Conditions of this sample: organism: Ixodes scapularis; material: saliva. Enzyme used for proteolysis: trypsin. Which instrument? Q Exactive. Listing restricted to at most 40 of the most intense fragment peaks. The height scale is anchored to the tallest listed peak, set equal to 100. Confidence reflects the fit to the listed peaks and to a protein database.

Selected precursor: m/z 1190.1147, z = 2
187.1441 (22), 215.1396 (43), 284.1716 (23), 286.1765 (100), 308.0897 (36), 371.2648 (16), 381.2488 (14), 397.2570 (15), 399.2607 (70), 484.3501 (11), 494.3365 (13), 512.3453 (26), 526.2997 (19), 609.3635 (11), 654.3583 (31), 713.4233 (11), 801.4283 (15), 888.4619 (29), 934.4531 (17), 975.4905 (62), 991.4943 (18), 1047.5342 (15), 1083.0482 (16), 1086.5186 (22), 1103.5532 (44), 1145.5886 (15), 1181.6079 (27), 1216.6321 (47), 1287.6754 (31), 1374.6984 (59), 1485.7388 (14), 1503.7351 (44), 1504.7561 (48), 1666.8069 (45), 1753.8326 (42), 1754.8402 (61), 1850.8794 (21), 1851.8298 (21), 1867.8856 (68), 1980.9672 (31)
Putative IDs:
1) TLALLNSYESALQSSFGAELHK (firm)
Calculated monoisotopic mass: 2378.2118 Da; Explained intensity: 90%; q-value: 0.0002
Assignments: [(284.1716, "y2"), (397.2570, "y3"), (526.2997, "y4"), (654.3583, "y6"), (801.4283, "y7"), (888.4619, "y8"), (975.4905, "y9"), (1103.5532, "y10"), (1216.6321, "y11"), (1287.6754, "y12"), (1374.6984, "y13"), (1503.7351, "y14"), (1666.8069, "y15"), (1753.8326, "y16"), (1867.8856, "y17"), (934.4531, "y17^2"), (1980.9672, "y18"), (1047.5342, "y19^2"), (1083.0482, "y20^2"), (215.1396, "b2"), (286.1765, "b3"), (399.2607, "b4"), (512.3453, "b5"), (713.4233, "b7"), (1086.5186, "y10-NH3"), (1485.7388, "y14-H2O"), (1850.8794, "y17-NH3"), (381.2488, "b4-H2O"), (494.3365, "b5-H2O"), (609.3635, "b6-NH3"), (1145.5886, "b11-H2O"), (187.1441, "a2"), (371.2648, "a4"), (484.3501, "a5"), (1181.6079, "parent-NH3^2"), (1754.8402, "y16+i")]